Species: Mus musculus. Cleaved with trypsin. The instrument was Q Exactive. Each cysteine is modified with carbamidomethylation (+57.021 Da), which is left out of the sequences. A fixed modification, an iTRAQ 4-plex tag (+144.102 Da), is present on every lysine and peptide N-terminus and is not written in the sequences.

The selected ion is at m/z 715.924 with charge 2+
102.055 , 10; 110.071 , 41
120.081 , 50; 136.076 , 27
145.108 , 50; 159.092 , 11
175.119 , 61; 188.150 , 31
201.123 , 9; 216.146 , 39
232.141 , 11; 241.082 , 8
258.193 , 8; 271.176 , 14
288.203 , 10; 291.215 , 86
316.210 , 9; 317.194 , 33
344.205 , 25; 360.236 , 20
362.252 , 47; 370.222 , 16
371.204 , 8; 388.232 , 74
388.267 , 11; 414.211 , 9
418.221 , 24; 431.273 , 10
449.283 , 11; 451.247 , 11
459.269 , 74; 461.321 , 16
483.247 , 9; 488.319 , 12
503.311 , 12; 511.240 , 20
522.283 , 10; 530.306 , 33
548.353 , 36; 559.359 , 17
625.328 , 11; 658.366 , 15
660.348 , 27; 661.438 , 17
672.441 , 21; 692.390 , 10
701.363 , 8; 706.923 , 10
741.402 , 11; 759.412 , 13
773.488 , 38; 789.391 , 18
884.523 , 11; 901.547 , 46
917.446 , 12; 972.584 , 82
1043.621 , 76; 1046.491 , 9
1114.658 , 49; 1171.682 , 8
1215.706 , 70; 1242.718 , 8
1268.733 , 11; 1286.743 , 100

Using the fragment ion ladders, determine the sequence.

The precursor's neutral mass is 1429.833 Da, given m/z 715.924 and charge 2+.

Reading the y ions from the C-terminus, with water plus a proton (19.018) as the start:
y1 175.119: +156.101 = R
y2 288.203: +113.084 = L/I
y4 488.319: +200.116 = possibly L/I + S, or T + V
y5 559.359: +71.040 = A
y6 672.441: +113.082 = L/I
y7 773.488: +101.047 = T
y8 901.547: +128.059 = Q
y9 972.584: +71.037 = A
y10 1043.621: +71.037 = A
y11 1114.658: +71.037 = A
y12 1215.706: +101.048 = T
What remains between the final y ion and the whole peptide (MH+)? 215.13 = A with the terminal +144.10

b ladder from the N-terminus, baseline proton = 1.007:
b1 216.146: +215.139 = A with the terminal +144.10
b2 317.194: +101.048 = T
b3 388.232: +71.038 = A
b4 459.269: +71.037 = A
b5 530.306: +71.037 = A
b6 658.366: +128.060 = Q
b7 759.412: +101.046 = T

These singly charged ions give only part of the sequence: ATAAAQTLA<gap 200.116>LR. Read L as L or I.

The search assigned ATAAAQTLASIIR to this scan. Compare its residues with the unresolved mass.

SI accounts for the 200.116 gap (calc. 200.116).
Its calculated mass is 1429.837 Da, and the precursor gives 1429.833.

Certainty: 99%
Identified fragments: 145.108 (tag ion); 175.119 (y1); 188.150 (a1); 201.123 (internal SI); 216.146 (b1); 271.176 (y2-NH3); 288.203 (y2); 317.194 (b2); 360.236 (a3); 370.222 (b3-H2O); 388.232 (b3); 431.273 (a4); 459.269 (b4); 488.319 (y4); 530.306 (b5); 559.359 (y5); 658.366 (b6); 672.441 (y6); 706.923 (prec-H2O 2+); 741.402 (b7-H2O); 759.412 (b7); 773.488 (y7); 884.523 (y8-NH3); 901.547 (y8); 972.584 (y9); 1043.621 (y10); 1114.658 (y11); 1215.706 (y12)